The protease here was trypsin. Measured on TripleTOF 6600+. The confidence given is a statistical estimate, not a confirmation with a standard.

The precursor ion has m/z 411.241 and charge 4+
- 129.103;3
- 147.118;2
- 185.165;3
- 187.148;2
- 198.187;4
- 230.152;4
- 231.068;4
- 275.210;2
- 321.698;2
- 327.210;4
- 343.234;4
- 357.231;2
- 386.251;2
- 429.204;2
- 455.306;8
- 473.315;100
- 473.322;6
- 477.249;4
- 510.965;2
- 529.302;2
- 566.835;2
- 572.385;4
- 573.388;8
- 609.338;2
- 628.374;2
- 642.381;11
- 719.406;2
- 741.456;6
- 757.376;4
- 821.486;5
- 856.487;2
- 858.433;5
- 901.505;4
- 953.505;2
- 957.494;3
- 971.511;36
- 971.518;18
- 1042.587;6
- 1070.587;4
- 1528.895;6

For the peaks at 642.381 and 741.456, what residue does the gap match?
The step is 99.075; valine (V) has residue mass 99.068 and matches it.

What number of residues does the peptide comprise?
It contains 15 residues.

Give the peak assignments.
mz,ion
275.21,y2 +KK
473.32,y4 +PT
572.39,y5 +V
901.51,y8 +DDV
1528.90,y14
343.23,b3 +LTK
642.38,b6 +IDA
321.70,b6^2+
741.46,b7 +V
856.49,b8 +D
971.51,b9 +D
1070.59,b10 +V
129.10,y1-H2O
455.31,y4-H2O
953.51,b9-H2O
477.25,b9-H2O^2+
187.15,a2
1042.59,a10
821.49,parent^2+
230.15,internal TK
429.20,internal VDDV

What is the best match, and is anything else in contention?
  LTKIDAVDDVVPTKK, probability 0.99

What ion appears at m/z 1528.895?
The ion at m/z 1528.895 is y14, corresponding to the last 14 residues (TKIDAVDDVVPTKK), charge 1+.

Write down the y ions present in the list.
y2, y4, y5, y8 and y14.

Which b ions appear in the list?
b3, b6, b7, b8, b9 and b10.